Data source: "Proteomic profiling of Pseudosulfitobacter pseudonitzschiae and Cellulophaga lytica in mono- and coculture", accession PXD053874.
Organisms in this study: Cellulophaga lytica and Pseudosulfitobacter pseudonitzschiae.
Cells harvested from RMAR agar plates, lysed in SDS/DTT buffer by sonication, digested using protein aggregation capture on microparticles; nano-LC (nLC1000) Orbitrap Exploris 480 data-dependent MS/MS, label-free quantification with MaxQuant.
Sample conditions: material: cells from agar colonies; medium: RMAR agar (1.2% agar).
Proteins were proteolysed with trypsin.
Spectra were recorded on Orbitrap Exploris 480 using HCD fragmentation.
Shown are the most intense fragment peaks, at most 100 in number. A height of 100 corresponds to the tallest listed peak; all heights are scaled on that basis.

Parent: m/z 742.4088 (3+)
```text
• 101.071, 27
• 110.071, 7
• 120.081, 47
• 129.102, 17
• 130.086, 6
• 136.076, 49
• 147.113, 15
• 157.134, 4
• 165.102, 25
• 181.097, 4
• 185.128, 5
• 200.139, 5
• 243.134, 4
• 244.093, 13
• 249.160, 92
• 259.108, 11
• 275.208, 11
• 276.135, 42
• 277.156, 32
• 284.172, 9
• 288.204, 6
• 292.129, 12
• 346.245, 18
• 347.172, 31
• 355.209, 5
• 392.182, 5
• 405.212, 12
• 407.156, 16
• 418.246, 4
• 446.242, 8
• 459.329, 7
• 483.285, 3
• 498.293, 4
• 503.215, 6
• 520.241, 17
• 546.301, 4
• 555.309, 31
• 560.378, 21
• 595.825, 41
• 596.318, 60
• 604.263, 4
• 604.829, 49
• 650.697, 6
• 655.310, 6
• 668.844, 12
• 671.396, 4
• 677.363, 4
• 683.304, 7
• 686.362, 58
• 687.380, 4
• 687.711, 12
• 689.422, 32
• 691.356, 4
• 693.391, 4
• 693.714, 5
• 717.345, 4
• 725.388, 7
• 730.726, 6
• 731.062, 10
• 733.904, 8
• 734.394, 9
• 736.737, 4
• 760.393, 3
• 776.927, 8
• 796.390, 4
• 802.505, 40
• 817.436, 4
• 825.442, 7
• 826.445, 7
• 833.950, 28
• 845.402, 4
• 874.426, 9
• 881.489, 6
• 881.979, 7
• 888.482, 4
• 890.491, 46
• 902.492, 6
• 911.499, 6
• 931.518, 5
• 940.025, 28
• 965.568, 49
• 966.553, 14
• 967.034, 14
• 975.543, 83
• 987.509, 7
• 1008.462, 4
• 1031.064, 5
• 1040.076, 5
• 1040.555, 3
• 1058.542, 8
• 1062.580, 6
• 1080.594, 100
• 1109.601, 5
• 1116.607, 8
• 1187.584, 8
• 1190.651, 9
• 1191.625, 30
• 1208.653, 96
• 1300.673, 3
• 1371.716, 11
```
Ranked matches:
1) FQAVINSLKDIRDIQEAHK (99%)
Molecular formula: C98H161N29O30; Theoretical neutral mass: 2224.1964 Da; Precursor error: +3.7 ppm; Matched intensity: 31%; From protein: Uncharacterized protein (Celly_2575, F0RIP8); Protein's organism: Cellulophaga lytica
Fragment annotation:
  975.543 y17++
  120.081 Imm-F
  890.491 y15++
  276.135 b2
  347.172 b3
  555.309 y9++
  940.025 y16++
  833.950 y14++
  101.071 Imm-Q
  129.102 y1-H2O
  147.113 y1
  967.034 y17-NH3++
  259.108 b2-NH3
  284.172 y2
  1116.607 b10
  446.242 b4
  776.927 y13++
  725.388 y6
  110.071 Imm-H
  881.979 y15-NH3++
  825.442 y14-NH3++
  881.489 y15-H2O++
  650.697 y17+++
  130.086 y1-NH3
  355.209 y3
  1109.601 y9
  931.518 y16-NH3++
  418.246 a4
  546.301 y9-H2O++
  736.737 precursor-NH3+++
  760.393 b7